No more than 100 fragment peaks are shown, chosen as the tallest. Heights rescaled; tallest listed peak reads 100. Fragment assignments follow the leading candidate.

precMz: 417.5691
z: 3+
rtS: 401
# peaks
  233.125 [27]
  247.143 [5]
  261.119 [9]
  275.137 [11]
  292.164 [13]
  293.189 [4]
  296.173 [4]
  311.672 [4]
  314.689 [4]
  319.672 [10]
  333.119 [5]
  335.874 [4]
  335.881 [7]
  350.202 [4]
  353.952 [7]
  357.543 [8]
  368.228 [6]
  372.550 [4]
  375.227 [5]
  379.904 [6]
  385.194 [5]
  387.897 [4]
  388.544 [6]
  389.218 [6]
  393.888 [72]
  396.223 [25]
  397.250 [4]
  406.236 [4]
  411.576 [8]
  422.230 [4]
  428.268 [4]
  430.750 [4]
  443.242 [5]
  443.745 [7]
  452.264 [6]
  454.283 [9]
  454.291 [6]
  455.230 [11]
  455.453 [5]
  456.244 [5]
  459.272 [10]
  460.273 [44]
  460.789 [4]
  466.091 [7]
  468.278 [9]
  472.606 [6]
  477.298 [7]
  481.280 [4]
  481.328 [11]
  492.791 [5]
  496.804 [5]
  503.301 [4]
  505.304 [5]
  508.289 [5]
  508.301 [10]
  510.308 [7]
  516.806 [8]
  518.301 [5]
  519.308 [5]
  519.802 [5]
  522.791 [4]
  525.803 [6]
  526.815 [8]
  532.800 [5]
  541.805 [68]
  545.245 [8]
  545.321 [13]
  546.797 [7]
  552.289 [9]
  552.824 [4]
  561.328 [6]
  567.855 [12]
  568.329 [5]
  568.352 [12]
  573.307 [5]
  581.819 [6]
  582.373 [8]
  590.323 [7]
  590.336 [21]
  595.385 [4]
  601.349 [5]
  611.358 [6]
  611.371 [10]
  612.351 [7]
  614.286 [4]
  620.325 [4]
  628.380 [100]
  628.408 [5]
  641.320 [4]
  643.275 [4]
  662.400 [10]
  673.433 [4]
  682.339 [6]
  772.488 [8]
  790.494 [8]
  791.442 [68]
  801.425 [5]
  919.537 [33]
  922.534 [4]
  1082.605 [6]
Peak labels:
  375.227 y3+ +KVE
  628.380 y5+ +PR
  314.689 y5++
  791.442 y6+ +Y
  396.223 y6++
  919.537 y7+ +K
  460.273 y7++
  1082.605 y8+ +Y
  541.805 y8++
  590.336 y9++ +P
  393.888 y9+++
  611.358 y5-NH3+
  532.800 y8-H2O++
  581.819 y9-NH3++
  389.218 internal-PYK
  455.230 internal-YKY
  481.328 internal-PRKV
  545.321 internal-KYPR
Suggested sequence: APYKYPRKVE
Confidence: 99%
PTMs: none | Theoretical neutral mass: 1249.6819 Da | Mass error: +2.8 ppm | Matched intensity: 49% | Bond coverage: 6 of 9 | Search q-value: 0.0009 | Neutral mass: 1249.685 Da

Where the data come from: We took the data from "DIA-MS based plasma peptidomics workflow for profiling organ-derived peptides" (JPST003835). organism=Mus musculus. The sample: material: kidney; extract: endogenous peptide extract. The peptides went into the measurement without being digested by a protease. Measured on timsTOF HT.